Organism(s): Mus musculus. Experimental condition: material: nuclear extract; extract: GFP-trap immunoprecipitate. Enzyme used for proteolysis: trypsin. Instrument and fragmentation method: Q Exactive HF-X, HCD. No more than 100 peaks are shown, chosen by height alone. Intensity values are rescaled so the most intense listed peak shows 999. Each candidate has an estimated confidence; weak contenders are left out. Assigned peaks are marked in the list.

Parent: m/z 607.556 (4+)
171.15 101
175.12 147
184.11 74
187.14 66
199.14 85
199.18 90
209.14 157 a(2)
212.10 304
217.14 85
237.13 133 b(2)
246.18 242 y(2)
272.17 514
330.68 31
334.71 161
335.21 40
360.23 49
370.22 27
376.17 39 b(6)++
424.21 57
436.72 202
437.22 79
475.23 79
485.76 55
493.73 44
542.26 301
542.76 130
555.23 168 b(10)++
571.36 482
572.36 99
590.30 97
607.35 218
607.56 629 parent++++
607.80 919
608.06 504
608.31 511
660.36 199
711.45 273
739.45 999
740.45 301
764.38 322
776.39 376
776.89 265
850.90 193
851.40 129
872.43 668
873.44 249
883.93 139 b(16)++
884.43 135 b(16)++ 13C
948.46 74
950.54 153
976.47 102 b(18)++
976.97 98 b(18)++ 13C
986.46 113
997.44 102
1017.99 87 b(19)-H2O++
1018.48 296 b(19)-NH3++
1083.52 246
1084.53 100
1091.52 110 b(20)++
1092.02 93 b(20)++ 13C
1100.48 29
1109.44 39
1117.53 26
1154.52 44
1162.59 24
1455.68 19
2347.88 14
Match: HVDRNEGGEDVGRFVVQGTEVK (confidence 90%)
Chemical formula: C102H163N33O36
Monoisotopic mass: 2426.1938 Da
Explained intensity: 19%
Bonds covered: 6 of 21
From protein: Protein BEX4 (Bex4, Q9CWT2)
Organism: Mus musculus
Measured neutral mass: 2426.195 Da
Residues the ladder does not order: H1-V2, D3-E6, G7-D10, V11-V16, Q17-G18, T19-E20, V21-K22
Probably mixed in: SRITLPAPNPDHVGGYK, 3+, precursor 607.99. Ions: b(5) 571.36, b(7) 739.45, y(8) 872.43, b(9) 950.54, y(9) 986.46, y(10) 1083.52